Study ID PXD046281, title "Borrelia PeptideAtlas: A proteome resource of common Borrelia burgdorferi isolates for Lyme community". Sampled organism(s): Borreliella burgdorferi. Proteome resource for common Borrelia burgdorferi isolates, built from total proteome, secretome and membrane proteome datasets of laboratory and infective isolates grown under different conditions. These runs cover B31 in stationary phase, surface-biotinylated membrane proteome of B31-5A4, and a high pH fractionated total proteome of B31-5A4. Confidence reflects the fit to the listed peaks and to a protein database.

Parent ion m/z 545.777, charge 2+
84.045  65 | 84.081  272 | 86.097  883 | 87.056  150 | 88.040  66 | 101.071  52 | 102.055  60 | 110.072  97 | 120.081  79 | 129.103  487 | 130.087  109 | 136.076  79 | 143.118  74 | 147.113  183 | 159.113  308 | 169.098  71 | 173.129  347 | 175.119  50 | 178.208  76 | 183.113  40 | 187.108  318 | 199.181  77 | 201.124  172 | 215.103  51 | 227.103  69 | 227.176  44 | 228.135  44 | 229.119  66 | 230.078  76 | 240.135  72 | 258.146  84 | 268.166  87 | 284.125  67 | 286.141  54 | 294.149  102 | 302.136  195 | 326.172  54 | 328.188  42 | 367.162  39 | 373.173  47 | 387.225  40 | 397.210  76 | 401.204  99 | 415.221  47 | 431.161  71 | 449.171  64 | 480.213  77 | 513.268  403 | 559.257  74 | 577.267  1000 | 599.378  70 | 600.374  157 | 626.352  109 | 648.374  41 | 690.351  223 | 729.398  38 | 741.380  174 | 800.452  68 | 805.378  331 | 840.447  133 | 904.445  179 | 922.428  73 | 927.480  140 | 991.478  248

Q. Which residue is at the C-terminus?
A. Lysine, i.e. K.

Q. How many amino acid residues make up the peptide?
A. Its length is 10 residues.

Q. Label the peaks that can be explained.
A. y1 at 147.113, y2 at 294.149, y4 at 480.213, y5 at 577.267, y6 at 690.351, y7 at 805.378, y8 at 904.445, y9 at 991.478, b2 at 187.108, b4 at 401.204, y1-H2O at 129.103, y1-NH3 at 130.087, y5-CH4SO at 513.268, y5-H2O at 559.257, y6-CH4SO at 626.352, y7-CH4SO at 741.380, y8-CH4SO at 840.447, y9-CH4SO at 927.480, b2-H2O at 169.098, b3-H2O at 268.166, a2 at 159.113, DL-CO internal at 201.124, VD internal at 215.103, DL internal at 229.119, PGE internal at 284.125, SVD internal at 302.136, DLP internal at 326.172, VDL internal at 328.188, LPGE internal at 397.210, SVDL internal at 415.221, PGEM(+15.99) internal at 431.161, imm E-H2O at 84.045, imm K-NH3 at 84.081, imm L/I at 86.097, imm D at 88.040, imm E at 102.055

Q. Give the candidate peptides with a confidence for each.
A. VSVDLPGEM(+15.99)K
Est. probability: 0.99